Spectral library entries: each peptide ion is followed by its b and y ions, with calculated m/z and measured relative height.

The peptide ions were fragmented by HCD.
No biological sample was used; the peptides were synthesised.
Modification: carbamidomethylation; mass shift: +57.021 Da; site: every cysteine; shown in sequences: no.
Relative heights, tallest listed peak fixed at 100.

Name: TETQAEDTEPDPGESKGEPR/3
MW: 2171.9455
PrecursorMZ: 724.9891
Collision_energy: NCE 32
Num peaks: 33
175.119 2 y1
231.098 43 b2
272.172 43 y2
332.145 8 b3
337.185 2 y6++
401.214 1 y3
458.236 11 y4
460.204 3 b4
478.743 100 y9++
531.241 7 b5
536.257 3 y10++
584.783 47 y11++
586.331 3 y5
649.305 4 y12++
660.284 2 b6
673.363 12 y6
699.828 10 y13++
757.342 14 y14++
775.310 3 b7
802.405 2 y7
821.863 18 y15++
857.382 25 y16++
858.366 10 b16++
859.427 5 y8
921.411 4 y17++
956.480 64 y9
971.935 9 y18++
1071.506 3 y10
1168.559 27 y11
1297.602 2 y12
1371.555 1 b13
1398.650 1 y13
1513.677 1 y14

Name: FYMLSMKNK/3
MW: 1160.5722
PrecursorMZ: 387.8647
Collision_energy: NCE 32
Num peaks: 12
147.113 64 y1
261.156 57 y2
304.165 10 y5++
311.139 19 b2
360.707 12 y6++
389.251 33 y3
426.228 10 y7++
507.759 5 y8++
520.291 24 y4
607.323 100 y5
720.407 74 y6
851.448 14 y7

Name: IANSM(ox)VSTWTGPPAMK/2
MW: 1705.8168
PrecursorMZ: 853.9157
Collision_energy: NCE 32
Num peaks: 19
147.113 12 y1
185.128 34 b2
278.153 18 y2
299.171 20 b3
349.190 6 y3
386.203 9 b4
446.243 22 y4
533.239 13 b5
543.296 98 y5
600.317 91 y6
632.307 5 b6
701.365 66 y7
887.444 41 y8
988.492 39 y9
1075.524 100 y10
1174.593 43 y11
1321.628 7 y12
1408.660 8 y13
1522.703 2 y14

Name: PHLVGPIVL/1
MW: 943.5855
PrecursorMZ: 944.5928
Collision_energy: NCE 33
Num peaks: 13
231.170 2 y2
235.119 100 b2
348.203 38 b3
441.307 4 y4
447.271 20 b4
498.329 2 y5
504.293 16 b5
597.397 2 y6
601.346 4 b6
710.481 2 y7
714.430 10 b7
813.498 9 b8
847.540 3 y8

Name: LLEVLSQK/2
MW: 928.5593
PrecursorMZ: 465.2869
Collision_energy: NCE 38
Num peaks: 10
147.113 31 y1
227.175 41 b2
275.171 28 y2
356.218 10 b3
362.203 100 y3
455.286 2 b4
475.287 51 y4
574.356 33 y5
703.398 58 y6
816.483 18 y7

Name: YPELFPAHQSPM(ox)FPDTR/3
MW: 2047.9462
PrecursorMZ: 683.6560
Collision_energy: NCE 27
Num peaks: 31
175.119 7 y1
261.123 22 b2
276.167 100 y2
390.166 21 b3
440.205 23 y7++
478.237 9 b8++
483.721 2 y8++
488.246 13 y4
503.250 15 b4
542.267 14 b9++
547.750 3 y9++
585.783 14 b10++
616.280 13 y10++
635.315 5 y5
650.318 13 b5
651.798 6 y11++
700.325 84 y12++
707.827 4 b12++
773.859 61 y13++
781.361 6 b13++
818.408 5 b7
830.401 42 y14++
879.403 33 y7
887.401 17 b15++
894.922 53 y15++
943.449 25 y16++
955.467 6 b8
966.435 25 y8
1083.526 2 b9
1094.494 11 y9
1170.558 9 b10

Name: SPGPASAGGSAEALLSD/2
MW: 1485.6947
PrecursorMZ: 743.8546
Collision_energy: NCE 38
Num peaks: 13
134.045 42 y1
185.092 21 b2
221.077 98 y2
410.203 28 b5
497.235 10 b6
568.273 27 b7
625.294 11 b8
682.315 26 b9
769.348 70 b10
840.385 90 b11
969.427 100 b12
1040.464 97 b13
1153.548 15 b14